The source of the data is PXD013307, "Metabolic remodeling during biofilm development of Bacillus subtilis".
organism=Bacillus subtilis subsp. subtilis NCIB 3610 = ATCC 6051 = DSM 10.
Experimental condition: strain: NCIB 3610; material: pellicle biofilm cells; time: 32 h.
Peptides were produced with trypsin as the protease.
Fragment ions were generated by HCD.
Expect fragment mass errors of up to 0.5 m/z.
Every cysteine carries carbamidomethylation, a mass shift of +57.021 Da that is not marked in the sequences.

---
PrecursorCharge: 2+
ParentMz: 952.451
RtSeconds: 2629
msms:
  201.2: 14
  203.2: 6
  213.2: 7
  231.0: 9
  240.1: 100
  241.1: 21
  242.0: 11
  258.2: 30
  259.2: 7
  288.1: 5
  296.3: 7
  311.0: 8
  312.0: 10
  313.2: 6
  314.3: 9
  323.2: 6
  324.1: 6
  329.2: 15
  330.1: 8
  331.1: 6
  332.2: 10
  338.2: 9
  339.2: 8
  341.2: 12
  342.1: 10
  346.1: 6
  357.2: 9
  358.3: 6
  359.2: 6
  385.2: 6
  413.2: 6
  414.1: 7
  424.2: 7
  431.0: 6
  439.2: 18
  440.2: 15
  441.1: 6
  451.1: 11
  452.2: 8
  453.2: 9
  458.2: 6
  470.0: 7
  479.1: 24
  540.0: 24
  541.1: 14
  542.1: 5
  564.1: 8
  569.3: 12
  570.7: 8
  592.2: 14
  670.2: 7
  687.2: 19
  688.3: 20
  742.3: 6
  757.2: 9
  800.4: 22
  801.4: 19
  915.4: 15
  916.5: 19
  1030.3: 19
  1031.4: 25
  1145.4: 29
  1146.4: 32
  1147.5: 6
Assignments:
240.1,b3-H2O
258.2,b3
329.2,a4
338.2,y2
357.2,b4
439.2,y3
458.2,b5
569.3,b6-H2O
687.2,y5
688.3,b7
742.3,b8-NH3
800.4,y6
915.4,y7
1030.3,y8
1145.4,y9
Assignment: GTVVTETADDDLFTTYR
Chance of being right: 0.99
Not ruled out: none
PTMs: none; Explained intensity: 39%; Bonds covered: 11 of 16; Organism: Bacillus subtilis; Observed mass: 1902.887 Da; Stretches of unproven order: G1-V3, E6-T7, F13-T14, Y16-R17